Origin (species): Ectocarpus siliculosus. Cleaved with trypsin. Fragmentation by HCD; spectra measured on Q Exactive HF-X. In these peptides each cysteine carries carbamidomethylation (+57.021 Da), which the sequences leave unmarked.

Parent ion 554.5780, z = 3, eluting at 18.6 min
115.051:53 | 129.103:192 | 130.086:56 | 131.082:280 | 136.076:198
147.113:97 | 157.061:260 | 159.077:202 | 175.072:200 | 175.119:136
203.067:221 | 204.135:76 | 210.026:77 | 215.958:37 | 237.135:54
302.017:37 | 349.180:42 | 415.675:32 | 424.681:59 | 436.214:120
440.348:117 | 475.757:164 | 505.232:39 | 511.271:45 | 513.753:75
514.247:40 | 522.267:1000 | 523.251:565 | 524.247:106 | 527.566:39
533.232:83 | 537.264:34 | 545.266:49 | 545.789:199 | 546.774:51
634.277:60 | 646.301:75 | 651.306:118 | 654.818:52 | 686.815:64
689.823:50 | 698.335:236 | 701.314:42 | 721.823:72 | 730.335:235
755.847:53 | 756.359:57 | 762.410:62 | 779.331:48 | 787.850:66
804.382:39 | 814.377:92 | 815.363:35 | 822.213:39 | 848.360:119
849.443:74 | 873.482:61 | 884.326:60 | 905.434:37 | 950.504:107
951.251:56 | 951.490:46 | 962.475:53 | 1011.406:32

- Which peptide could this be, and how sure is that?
  SDSSRPAM(+15.99)YQSSSSR
Reliability: 99%

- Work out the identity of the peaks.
  136.076 -> imm. Y | 175.072 -> a2 | 175.119 -> y1 | 203.067 -> b2 | 349.180 -> y3 | 415.675 -> b8-H2O^2 | 424.681 -> b8^2 | 436.214 -> y4 | 505.232 -> y5-H2O | 523.251 -> y5 | 533.232 -> b5 | 634.277 -> y6-NH3 | 651.306 -> y6 | 654.818 -> y12-CH4SO^2 | 686.815 -> y12^2 | 698.335 -> y13-CH4SO^2 | 701.314 -> b7 | 721.823 -> y13-NH3^2 | 730.335 -> y13^2 | 755.847 -> y14-CH4SO^2 | 779.331 -> y14-NH3^2 | 787.850 -> y14^2 | 814.377 -> y7 | 848.360 -> b8 | 1011.406 -> b9